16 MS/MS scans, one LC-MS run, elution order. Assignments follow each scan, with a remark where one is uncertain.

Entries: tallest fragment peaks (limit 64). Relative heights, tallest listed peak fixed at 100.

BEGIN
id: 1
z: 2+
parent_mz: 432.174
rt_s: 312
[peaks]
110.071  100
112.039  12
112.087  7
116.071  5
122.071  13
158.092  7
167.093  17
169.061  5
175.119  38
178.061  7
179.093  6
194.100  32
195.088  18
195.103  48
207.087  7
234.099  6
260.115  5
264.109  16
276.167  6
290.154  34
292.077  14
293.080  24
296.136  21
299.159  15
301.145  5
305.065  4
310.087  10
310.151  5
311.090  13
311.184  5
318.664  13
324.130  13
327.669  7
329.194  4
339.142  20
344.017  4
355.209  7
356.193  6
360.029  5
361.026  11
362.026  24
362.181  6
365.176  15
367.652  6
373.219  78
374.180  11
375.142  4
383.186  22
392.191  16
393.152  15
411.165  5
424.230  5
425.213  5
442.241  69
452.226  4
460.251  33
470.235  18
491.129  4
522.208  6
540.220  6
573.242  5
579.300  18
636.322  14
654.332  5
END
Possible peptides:
1. (ac)-SGHS(ph)PTR (secure)
Calculated monoisotopic mass: 862.3334 Da
Taxon: Homo sapiens
Residues the ladder does not order: none
Peak labels: 175.119: y1, 276.167: y2, 373.219: y3, 540.220: y4, 339.142: y5²⁺, 367.652: y6²⁺, 324.130: b3, 491.129: b4, 158.092: y1-NH3, 355.209: y3-H2O, 356.193: y3-NH3, 442.241: y4-H3PO4, 522.208: y4-H2O, 579.300: y5-H3PO4, 290.154: y5-H3PO4²⁺, 636.322: y6-H3PO4, 318.664: y6-H3PO4²⁺, 169.061: b2-H2O, 393.152: b4-H3PO4, 296.136: a3, 383.186: precursor-H3PO4²⁺, 167.093: internal GH-CO, 195.088: internal GH, 305.065: internal HS(ph), 110.071: imm(H), 112.087: imm(R-NH3)

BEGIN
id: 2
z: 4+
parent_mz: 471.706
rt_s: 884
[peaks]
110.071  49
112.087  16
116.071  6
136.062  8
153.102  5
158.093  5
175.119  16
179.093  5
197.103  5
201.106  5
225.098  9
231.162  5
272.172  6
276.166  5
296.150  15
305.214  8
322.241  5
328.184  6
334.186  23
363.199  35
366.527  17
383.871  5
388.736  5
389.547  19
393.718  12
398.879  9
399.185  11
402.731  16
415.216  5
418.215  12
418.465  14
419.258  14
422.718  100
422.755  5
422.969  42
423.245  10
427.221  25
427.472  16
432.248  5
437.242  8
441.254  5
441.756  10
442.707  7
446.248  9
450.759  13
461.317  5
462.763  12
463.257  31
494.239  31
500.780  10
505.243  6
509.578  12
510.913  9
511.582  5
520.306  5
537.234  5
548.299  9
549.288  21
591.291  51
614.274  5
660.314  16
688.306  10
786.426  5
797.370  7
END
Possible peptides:
1. (tmtpro)-RHS(ph)HSHS(ph)PMSTR (probable)
Calculated monoisotopic mass: 1882.7984 Da
Taxon: Homo sapiens
Residues the ladder does not order: H2-S7
Peak labels: 175.119: y1, 276.166: y2, 363.199: y3, 494.239: y4, 591.291: y5, 296.150: y5²⁺, 461.317: b1, 231.162: b1²⁺, 158.093: y1-NH3, 660.314: y6-H3PO4, 797.370: y7-H3PO4, 402.731: b4-H3PO4²⁺, 446.248: b5-H3PO4²⁺, 110.071: imm(H), 112.087: imm(R-NH3), 305.214: tag ion

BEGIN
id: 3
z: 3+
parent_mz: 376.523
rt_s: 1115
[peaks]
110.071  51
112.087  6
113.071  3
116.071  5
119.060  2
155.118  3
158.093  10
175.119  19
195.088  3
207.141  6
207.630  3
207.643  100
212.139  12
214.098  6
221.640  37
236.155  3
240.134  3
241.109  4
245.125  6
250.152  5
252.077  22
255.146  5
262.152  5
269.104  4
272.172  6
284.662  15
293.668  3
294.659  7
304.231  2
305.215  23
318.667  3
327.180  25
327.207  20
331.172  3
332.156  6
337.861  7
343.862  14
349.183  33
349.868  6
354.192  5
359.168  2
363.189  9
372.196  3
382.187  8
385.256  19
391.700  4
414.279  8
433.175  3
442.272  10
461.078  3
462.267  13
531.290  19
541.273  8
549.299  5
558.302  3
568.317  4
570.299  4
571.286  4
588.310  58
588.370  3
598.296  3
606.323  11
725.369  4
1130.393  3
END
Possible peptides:
1. (tmtpro)-HGS(ph)LSSR (secure)
Calculated monoisotopic mass: 1126.5457 Da
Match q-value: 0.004
Taxon: Homo sapiens
Residues the ladder does not order: none
Peak labels: 175.119: y1, 262.152: y2, 349.183: y3, 462.267: y4, 442.272: b1, 221.640: b1²⁺, 250.152: b2²⁺, 158.093: y1-NH3, 245.125: y2-NH3, 331.172: y3-H2O, 332.156: y3-NH3, 531.290: y5-H3PO4, 588.310: y6-H3PO4, 294.659: y6-H3PO4²⁺, 568.317: b3-H3PO4, 284.662: b3-H3PO4²⁺, 414.279: a1, 343.862: precursor-H3PO4³⁺, 110.071: imm(H), 112.087: imm(R-NH3), 305.215: tag ion

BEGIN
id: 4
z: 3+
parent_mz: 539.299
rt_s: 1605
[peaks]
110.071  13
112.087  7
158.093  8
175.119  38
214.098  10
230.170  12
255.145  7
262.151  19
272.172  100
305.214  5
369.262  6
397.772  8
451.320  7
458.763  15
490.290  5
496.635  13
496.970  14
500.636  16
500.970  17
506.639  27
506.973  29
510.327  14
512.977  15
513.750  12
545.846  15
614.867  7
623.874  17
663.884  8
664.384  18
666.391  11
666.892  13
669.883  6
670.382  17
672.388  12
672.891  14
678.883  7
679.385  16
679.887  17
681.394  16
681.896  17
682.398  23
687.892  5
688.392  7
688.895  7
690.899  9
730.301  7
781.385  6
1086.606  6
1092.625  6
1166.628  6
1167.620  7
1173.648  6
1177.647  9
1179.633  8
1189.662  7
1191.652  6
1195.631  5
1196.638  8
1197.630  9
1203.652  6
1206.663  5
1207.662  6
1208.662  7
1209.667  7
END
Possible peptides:
1. (tmtpro)-K(tmtpro)GPQASS(ph)PR (probable)
Calculated monoisotopic mass: 1614.8740 Da
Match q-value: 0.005
Taxon: Homo sapiens
Residues the ladder does not order: P3-Q4, S6-S7
Peak labels: 175.119: y1, 272.172: y2, 369.262: b1²⁺, 397.772: b2²⁺, 510.327: b4²⁺, 545.846: b5²⁺, 158.093: y1-NH3, 255.145: y2-NH3, 623.874: b7-H3PO4²⁺, 506.639: precursor-H3PO4³⁺, 112.087: imm(R-NH3), 305.214: tag ion, 506.973: precursor-H3PO4³⁺ 13C

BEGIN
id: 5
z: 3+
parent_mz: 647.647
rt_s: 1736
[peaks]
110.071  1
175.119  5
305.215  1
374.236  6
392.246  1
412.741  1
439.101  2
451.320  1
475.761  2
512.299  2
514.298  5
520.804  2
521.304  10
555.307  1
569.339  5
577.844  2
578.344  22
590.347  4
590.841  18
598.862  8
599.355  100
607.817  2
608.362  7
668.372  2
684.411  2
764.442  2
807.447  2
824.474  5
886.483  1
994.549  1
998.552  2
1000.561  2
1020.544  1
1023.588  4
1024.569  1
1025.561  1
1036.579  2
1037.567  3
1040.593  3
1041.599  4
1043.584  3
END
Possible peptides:
1. (tmtpro)-YSHSGSSS(ph)PDTK(tmtpro) (uncertain)
2. (tmtpro)-YSHS(ph)GSSSPDTK(tmtpro) (outside chance)
3. (tmtpro)-YSHSGSS(ph)SPDTK(tmtpro) (outside chance)
4. (tmtpro)-YSHSGS(ph)SSPDTK(tmtpro) (outside chance)
Taxon: Homo sapiens
Peak labels, taking the likeliest candidate: 451.320: y1, 764.442: y4, 555.307: b2, 110.071: imm(H), 305.215: tag ion

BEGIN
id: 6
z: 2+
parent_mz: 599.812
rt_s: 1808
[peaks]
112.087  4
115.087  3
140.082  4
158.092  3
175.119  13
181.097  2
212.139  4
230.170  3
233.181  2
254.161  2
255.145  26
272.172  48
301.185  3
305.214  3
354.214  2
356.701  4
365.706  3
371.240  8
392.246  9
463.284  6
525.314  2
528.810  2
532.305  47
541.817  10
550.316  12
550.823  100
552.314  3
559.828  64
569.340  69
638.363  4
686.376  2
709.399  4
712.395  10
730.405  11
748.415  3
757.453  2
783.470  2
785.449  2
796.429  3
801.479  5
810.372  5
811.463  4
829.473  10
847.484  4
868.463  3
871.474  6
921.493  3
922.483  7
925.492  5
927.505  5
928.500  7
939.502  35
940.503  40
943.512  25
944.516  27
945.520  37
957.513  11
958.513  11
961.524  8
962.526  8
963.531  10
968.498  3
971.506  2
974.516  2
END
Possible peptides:
1. (tmtpro)-SAS(ph)PTVPR (secure)
Calculated monoisotopic mass: 1197.6079 Da
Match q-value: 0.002
Taxon: Homo sapiens
Residues the ladder does not order: P4-T5
Peak labels: 175.119: y1, 272.172: y2, 371.240: y3, 569.340: y5, 392.246: b1, 463.284: b2, 158.092: y1-NH3, 254.161: y2-H2O, 255.145: y2-NH3, 354.214: y3-NH3, 552.314: y5-NH3, 638.363: y6-H3PO4, 709.399: y7-H3PO4, 532.305: b3-H3PO4, 730.405: b5-H3PO4, 810.372: b5-H2O, 829.473: b6-H3PO4, 550.823: precursor-H3PO4²⁺, 112.087: imm(R-NH3), 305.214: tag ion

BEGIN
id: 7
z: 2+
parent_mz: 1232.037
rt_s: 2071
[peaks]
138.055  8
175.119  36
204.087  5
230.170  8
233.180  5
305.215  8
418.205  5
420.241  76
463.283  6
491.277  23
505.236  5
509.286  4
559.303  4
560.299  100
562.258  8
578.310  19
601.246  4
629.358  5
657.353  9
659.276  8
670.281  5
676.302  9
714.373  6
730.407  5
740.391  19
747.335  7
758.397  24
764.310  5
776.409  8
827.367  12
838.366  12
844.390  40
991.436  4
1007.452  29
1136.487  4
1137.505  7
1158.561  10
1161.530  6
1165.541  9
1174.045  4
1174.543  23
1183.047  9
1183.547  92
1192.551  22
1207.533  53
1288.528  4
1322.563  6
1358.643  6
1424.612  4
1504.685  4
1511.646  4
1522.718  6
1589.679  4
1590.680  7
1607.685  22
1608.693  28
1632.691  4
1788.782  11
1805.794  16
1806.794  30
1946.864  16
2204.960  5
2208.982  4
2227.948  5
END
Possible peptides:
1. (tmtpro)-DAS(ph)PTPSTDAEYPANGSGADR (probable)
Calculated monoisotopic mass: 2462.0559 Da
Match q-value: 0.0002
Taxon: Homo sapiens
Residues the ladder does not order: P4-T5, P6-T8, G18-D20
Peak labels: 175.119: y1, 418.205: y4, 505.236: y5, 562.258: y6, 676.302: y7, 747.335: y8, 844.390: y9, 1007.452: y10, 1136.487: y11, 1207.533: y12, 1322.563: y13, 1607.685: y16, 1805.794: y18, 420.241: b1, 491.277: b2, 659.276: y7-NH3, 827.367: y9-NH3, 1589.679: y16-H2O, 560.299: b3-H3PO4, 657.353: b4-H3PO4, 758.397: b5-H3PO4, 838.366: b5-H2O, 1158.561: b9-H3PO4, 1358.643: b11-H3PO4, 463.283: a2, 1183.047: precursor-H3PO4²⁺, 601.246: internal PSTDAE, 305.215: tag ion, 1590.680: y16-H2O 13C, 1608.693: y16 13C, 1806.794: y18 13C

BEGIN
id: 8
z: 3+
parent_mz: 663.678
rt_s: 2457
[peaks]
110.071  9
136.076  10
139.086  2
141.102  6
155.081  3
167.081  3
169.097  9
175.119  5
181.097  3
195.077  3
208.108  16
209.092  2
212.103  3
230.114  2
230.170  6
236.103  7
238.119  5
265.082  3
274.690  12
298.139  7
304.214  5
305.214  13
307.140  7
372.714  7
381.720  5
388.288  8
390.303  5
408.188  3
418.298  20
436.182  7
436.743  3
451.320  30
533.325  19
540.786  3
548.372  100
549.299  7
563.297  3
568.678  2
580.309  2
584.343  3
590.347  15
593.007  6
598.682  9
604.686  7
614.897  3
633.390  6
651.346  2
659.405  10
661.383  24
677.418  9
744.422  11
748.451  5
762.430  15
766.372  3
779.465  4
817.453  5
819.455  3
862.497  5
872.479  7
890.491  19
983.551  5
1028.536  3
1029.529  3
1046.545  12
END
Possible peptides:
1. (tmtpro)-IDGATQSS(ph)PAEPK(tmtpro) (probable)
2. (tmtpro)-IDGATQS(ph)SPAEPK(tmtpro) (outside chance)
Calculated monoisotopic mass: 1988.0113 Da
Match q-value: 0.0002
Taxon: Homo sapiens
Residues the ladder does not order: S7-P9
Peak labels, taking the likeliest candidate: 451.320: y1, 548.372: y2, 274.690: y2²⁺, 677.418: y3, 748.451: y4, 418.298: b1, 533.325: b2, 590.347: b3, 661.383: b4, 762.430: b5, 890.491: b6, 659.405: y3-H2O, 744.422: b5-H2O, 872.479: b6-H2O, 1046.545: b8-H3PO4, 390.303: a1, 633.390: a4, 862.497: a6, 141.102: internal PA-CO, 169.097: internal PA, 212.103: internal TQ-H2O, 230.114: internal TQ, 298.139: internal PAE, 305.214: tag ion

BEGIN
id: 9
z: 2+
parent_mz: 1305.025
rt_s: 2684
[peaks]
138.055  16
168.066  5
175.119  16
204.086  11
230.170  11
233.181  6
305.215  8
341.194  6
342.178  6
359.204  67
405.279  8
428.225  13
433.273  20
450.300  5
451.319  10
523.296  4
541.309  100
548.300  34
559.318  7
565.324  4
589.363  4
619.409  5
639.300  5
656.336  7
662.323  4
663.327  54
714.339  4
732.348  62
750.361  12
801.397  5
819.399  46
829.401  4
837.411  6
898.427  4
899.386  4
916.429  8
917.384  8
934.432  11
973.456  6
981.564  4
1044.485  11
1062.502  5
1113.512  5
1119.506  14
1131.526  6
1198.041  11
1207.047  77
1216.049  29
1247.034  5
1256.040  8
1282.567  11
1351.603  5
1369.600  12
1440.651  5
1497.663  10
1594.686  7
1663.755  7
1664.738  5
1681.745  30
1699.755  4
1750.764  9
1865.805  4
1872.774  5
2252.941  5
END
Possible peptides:
1. (tmtpro)-QDDS(ph)PSGASYGQDYDLS(ph)PSR (probable)
2. (tmtpro)-QDDSPS(ph)GASYGQDYDLS(ph)PSR (outside chance)
Calculated monoisotopic mass: 2608.0328 Da
Taxon: Homo sapiens
Residues the ladder does not order: S4-D13, Y14-S17, P18-S19
Peak labels, taking the likeliest candidate: 175.119: y1, 359.204: y3, 917.384: y7, 433.273: b1, 548.300: b2, 663.327: b3, 341.194: y3-H2O, 342.178: y3-NH3, 428.225: y4-H3PO4, 541.309: y5-H3PO4, 656.336: y6-H3PO4, 819.399: y7-H3PO4, 934.432: y8-H3PO4, 1119.506: y10-H3PO4, 1282.567: y11-H3PO4, 1369.600: y12-H3PO4, 1440.651: y13-H3PO4, 1497.663: y14-H3PO4, 1681.745: y16-H3PO4, 732.348: b4-H3PO4, 829.401: b5-H3PO4, 916.429: b6-H3PO4, 973.456: b7-H3PO4, 1044.485: b8-H3PO4, 1131.526: b9-H3PO4, 1351.603: b11-H3PO4, 1594.686: b13-H3PO4, 1872.774: b15-H3PO4, 405.279: a1, 1256.040: precursor-H3PO4²⁺, 305.215: tag ion

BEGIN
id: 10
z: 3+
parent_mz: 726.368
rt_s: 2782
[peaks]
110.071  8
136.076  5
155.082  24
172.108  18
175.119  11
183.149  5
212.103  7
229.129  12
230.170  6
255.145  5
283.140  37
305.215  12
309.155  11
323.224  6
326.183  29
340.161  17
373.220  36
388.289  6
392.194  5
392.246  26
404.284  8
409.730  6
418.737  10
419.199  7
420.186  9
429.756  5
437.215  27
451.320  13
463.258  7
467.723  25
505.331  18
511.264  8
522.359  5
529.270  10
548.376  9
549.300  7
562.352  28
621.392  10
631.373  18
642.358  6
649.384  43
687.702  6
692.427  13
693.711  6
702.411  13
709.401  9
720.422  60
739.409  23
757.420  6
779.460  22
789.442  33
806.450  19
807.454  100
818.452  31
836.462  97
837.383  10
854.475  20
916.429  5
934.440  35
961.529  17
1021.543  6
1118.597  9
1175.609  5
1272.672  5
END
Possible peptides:
1. (tmtpro)-SLGSASPGPGQPPLSS(ph)PTR (probable)
2. (tmtpro)-SLGSASPGPGQPPLS(ph)SPTR (outside chance)
Calculated monoisotopic mass: 2176.0850 Da
Taxon: Homo sapiens
Residues the ladder does not order: P7-G8, P9-Q11, P13-S16, P17-T18
Peak labels, taking the likeliest candidate: 175.119: y1, 373.220: y3, 837.383: y7, 419.199: y7²⁺, 934.440: y8, 467.723: y8²⁺, 392.246: b1, 505.331: b2, 562.352: b3, 649.384: b4, 720.422: b5, 807.454: b6, 961.529: b8, 529.270: y5-H3PO4, 642.358: y6-H3PO4, 739.409: y7-H3PO4, 836.462: y8-H3PO4, 916.429: y8-H2O, 418.737: y8-H3PO4²⁺, 1021.543: y10-H3PO4, 1118.597: y11-H3PO4, 1175.609: y12-H3PO4, 1272.672: y13-H3PO4, 631.373: b4-H2O, 702.411: b5-H2O, 789.442: b6-H2O, 621.392: a4, 692.427: a5, 779.460: a6, 693.711: precursor-H3PO4³⁺, 155.082: internal PG, 212.103: internal GPG, 283.140: internal PGQ, 309.155: internal PGPG, 340.161: internal GPGQ, 437.215: internal PGPGQ, 305.215: tag ion

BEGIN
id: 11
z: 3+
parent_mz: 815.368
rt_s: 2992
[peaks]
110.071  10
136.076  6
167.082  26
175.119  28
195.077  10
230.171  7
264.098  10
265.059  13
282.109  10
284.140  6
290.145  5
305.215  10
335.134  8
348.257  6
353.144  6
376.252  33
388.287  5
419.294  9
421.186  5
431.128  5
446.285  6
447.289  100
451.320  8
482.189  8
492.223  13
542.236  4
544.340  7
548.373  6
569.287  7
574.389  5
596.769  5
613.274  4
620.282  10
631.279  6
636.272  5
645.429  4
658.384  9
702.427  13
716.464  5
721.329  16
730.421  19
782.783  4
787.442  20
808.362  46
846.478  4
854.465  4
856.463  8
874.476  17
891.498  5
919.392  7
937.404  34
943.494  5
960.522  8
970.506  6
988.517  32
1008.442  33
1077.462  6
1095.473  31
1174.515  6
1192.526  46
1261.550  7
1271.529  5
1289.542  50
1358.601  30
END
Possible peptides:
1. (tmtpro)-AAPWGSNPS(ph)PSAESTQAMDR (secure)
Calculated monoisotopic mass: 2443.0800 Da
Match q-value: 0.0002
Taxon: Homo sapiens
Residues the ladder does not order: P8-S9
Peak labels: 175.119: y1, 290.145: y2, 421.186: y3, 492.223: y4, 620.282: y5, 721.329: y6, 808.362: y7, 937.404: y8, 1008.442: y9, 1095.473: y10, 1192.526: y11, 596.769: y11²⁺, 376.252: b1, 447.289: b2, 544.340: b3, 730.421: b4, 787.442: b5, 874.476: b6, 988.517: b7, 919.392: y8-H2O, 1077.462: y10-H2O, 1174.515: y11-H2O, 1261.550: y12-H3PO4, 631.279: y12-H3PO4²⁺, 1358.601: y13-H3PO4, 856.463: b6-H2O, 970.506: b7-H2O, 348.257: a1, 419.294: a2, 702.427: a4, 846.478: a6, 960.522: a7, 265.059: internal PS(ph), 284.140: internal PW, 542.236: internal PWGSN, 305.215: tag ion

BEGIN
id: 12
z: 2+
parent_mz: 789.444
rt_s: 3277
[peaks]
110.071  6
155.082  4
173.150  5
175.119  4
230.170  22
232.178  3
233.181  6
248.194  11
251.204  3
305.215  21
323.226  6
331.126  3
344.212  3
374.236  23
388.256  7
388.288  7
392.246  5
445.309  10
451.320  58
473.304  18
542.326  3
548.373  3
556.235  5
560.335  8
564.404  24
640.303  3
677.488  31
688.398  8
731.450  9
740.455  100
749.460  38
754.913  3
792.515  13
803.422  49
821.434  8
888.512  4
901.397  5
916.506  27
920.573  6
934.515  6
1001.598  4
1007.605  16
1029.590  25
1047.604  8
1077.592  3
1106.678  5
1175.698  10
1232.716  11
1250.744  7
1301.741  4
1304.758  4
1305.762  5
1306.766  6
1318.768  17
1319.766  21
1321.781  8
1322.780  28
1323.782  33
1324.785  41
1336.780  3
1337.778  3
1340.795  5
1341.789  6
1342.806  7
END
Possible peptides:
1. (tmtpro)-S(ph)VSQDLIK(tmtpro) (secure)
Calculated monoisotopic mass: 1576.8723 Da
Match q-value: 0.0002
Taxon: Homo sapiens
Residues the ladder does not order: none
Peak labels: 451.320: y1, 564.404: y2, 677.488: y3, 792.515: y4, 920.573: y5, 1007.605: y6, 1106.678: y7, 901.397: b5, 473.304: b2-H3PO4, 560.335: b3-H3PO4, 640.303: b3-H2O, 688.398: b4-H3PO4, 803.422: b5-H3PO4, 916.506: b6-H3PO4, 1029.590: b7-H3PO4, 740.455: precursor-H3PO4²⁺, 331.126: internal SQD, 305.215: tag ion

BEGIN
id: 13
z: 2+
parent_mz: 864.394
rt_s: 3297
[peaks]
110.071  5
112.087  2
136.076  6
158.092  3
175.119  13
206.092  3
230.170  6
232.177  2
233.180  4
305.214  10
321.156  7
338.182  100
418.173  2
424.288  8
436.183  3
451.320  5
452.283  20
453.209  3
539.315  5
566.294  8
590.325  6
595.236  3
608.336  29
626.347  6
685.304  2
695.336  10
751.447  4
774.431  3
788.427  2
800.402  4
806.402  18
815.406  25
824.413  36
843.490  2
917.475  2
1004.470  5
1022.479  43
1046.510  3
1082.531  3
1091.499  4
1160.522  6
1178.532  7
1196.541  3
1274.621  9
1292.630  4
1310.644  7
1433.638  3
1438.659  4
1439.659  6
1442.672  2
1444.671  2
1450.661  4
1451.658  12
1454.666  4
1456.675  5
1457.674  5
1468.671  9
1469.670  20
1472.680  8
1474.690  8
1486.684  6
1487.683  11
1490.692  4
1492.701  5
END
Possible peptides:
1. (tmtpro)-FSS(ph)PTEELDYR (probable)
Calculated monoisotopic mass: 1726.7776 Da
Taxon: Homo sapiens
Residues the ladder does not order: P4-E6
Peak labels: 175.119: y1, 338.182: y2, 453.209: y3, 566.294: y4, 695.336: y5, 1022.479: y8, 595.236: y9²⁺, 452.283: b1, 539.315: b2, 158.092: y1-NH3, 321.156: y2-NH3, 436.183: y3-NH3, 1004.470: y8-H2O, 1091.499: y9-H3PO4, 1178.532: y10-H3PO4, 608.336: b3-H3PO4, 1292.630: b9-H3PO4, 424.288: a1, 815.406: precursor-H3PO4²⁺, 685.304: internal PTEELD, 112.087: imm(R-NH3), 136.076: imm(Y), 305.214: tag ion

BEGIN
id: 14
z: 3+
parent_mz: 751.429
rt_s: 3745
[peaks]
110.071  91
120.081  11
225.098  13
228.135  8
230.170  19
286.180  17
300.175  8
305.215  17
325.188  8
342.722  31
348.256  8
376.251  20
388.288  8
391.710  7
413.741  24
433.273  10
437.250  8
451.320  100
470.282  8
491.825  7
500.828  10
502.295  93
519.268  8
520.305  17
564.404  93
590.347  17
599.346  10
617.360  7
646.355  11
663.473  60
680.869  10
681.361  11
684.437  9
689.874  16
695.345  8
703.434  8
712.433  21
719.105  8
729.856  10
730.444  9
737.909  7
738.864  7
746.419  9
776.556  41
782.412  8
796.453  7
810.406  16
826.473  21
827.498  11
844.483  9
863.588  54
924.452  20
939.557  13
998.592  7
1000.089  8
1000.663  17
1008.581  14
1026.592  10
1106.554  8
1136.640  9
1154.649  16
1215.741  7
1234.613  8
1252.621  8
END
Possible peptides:
1. (tmtpro)-AGS(ph)PINLSQHSLVIK(tmtpro) (secure)
Calculated monoisotopic mass: 2251.2587 Da
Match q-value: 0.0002
Taxon: Homo sapiens
Residues the ladder does not order: S3-I5, S8-Q9
Peak labels: 451.320: y1, 564.404: y2, 663.473: y3, 776.556: y4, 863.588: y5, 500.828: y6²⁺, 1215.741: y8, 376.251: b1, 433.273: b2, 810.406: b5, 924.452: b6, 1252.621: b9, 695.345: b10²⁺, 738.864: b11²⁺, 491.825: y6-H2O²⁺, 502.295: b3-H3PO4, 599.346: b4-H3PO4, 712.433: b5-H3PO4, 826.473: b6-H3PO4, 939.557: b7-H3PO4, 1026.592: b8-H3PO4, 1106.554: b8-H2O, 1154.649: b9-H3PO4, 1234.613: b9-H2O, 646.355: b10-H3PO4²⁺, 689.874: b11-H3PO4²⁺, 729.856: b11-H2O²⁺, 746.419: b12-H3PO4²⁺, 348.256: a1, 782.412: a5, 225.098: internal HS, 228.135: internal IN, 325.188: internal PIN, 437.250: internal HSLV, 110.071: imm(H), 305.215: tag ion

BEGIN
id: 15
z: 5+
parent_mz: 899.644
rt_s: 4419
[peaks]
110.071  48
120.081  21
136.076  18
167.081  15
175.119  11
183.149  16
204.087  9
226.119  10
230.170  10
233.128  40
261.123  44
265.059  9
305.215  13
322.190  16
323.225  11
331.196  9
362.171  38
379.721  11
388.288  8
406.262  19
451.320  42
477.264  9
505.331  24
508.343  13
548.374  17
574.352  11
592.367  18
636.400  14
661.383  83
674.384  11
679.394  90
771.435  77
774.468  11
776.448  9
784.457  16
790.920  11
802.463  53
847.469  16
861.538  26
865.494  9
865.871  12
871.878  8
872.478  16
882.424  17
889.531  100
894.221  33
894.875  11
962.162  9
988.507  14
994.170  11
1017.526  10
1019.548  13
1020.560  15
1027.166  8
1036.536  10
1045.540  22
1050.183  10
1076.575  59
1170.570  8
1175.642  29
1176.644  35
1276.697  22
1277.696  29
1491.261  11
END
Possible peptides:
1. (tmtpro)-TVSSPIPYT(ph)PS(ph)PSSSRPISPGLSYASHTVGFTPPTSLTR (outside chance)
2. (tmtpro)-TVSSPIPYTPS(ph)PSSSRPIS(ph)PGLSYASHTVGFTPPTSLTR (outside chance)
3. (tmtpro)-TVSSPIPYTPS(ph)PSSSRPISPGLSYAS(ph)HTVGFTPPTSLTR (outside chance)
4. (tmtpro)-TVSSPIPYTPS(ph)PSSSRPISPGLS(ph)YASHTVGFTPPTSLTR (outside chance)
Peak labels, taking the likeliest candidate: 175.119: y1, 674.384: y6, 771.435: y7, 872.478: y8, 1019.548: y9, 1076.575: y10, 1175.642: y11, 1276.697: y12, 406.262: b1, 505.331: b2, 592.367: b3, 679.394: b4, 776.448: b5, 889.531: b6, 574.352: b3-H2O, 661.383: b4-H2O, 861.538: a6, 233.128: internal PY-CO, 261.123: internal PY, 265.059: internal PS(ph), 110.071: imm(H), 120.081: imm(F), 136.076: imm(Y), 305.215: tag ion, 1020.560: y9 13C, 1176.644: y11 13C, 1277.696: y12 13C

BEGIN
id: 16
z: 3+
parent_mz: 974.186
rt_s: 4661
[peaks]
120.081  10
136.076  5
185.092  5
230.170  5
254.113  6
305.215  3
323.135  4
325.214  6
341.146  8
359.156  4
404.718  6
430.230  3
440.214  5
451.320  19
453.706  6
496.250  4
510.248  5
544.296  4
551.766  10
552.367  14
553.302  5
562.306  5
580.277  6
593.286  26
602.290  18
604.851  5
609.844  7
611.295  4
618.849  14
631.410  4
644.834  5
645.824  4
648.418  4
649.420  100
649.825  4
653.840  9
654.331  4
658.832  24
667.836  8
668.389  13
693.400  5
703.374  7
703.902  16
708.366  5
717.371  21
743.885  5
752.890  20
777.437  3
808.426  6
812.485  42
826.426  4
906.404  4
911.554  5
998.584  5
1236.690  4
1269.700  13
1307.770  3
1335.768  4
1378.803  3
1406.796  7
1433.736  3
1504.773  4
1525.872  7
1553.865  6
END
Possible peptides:
1. (tmtpro)-RYS(ph)DLTTLVAFPSSSVYPTK(tmtpro) (secure)
Calculated monoisotopic mass: 2919.5280 Da
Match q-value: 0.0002
Taxon: Homo sapiens
Residues the ladder does not order: R1-D4, P12-S14
Peak labels: 451.320: y1, 552.367: y2, 649.420: y3, 325.214: y3²⁺, 812.485: y4, 911.554: y5, 998.584: y6, 1269.700: y9, 906.404: b4, 453.706: b4²⁺, 510.248: b5²⁺, 611.295: b7²⁺, 667.836: b8²⁺, 1433.736: b9, 717.371: b9²⁺, 1504.773: b10, 752.890: b10²⁺, 826.426: b11²⁺, 631.410: y3-H2O, 693.400: b3-H3PO4, 808.426: b4-H3PO4, 404.718: b4-H3PO4²⁺, 551.766: b6-H2O²⁺, 562.306: b7-H3PO4²⁺, 602.290: b7-H2O²⁺, 1236.690: b8-H3PO4, 618.849: b8-H3PO4²⁺, 658.832: b8-H2O²⁺, 1335.768: b9-H3PO4, 668.389: b9-H3PO4²⁺, 708.366: b9-H2O²⁺, 1406.796: b10-H3PO4, 703.902: b10-H3PO4²⁺, 743.885: b10-H2O²⁺, 1553.865: b11-H3PO4, 777.437: b11-H3PO4²⁺, 185.092: internal PS, 359.156: internal PSSS, 120.081: imm(F), 136.076: imm(Y), 305.215: tag ion

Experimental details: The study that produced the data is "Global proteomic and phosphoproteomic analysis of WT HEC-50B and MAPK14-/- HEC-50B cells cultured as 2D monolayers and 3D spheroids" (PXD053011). The sample derives from Homo sapiens. Experimental condition: strain: HEC-50B; material: cells; time: 12 days culture; extract: phosphopeptides (Fe-NTA enrichment); mixed conditions: wild type and MAPK14 knockout, 2D monolayer and 3D spheroid; fraction: 1. The proteins underwent trypsin digestion. Precursors were fragmented using HCD; instrument: Orbitrap Exploris 480.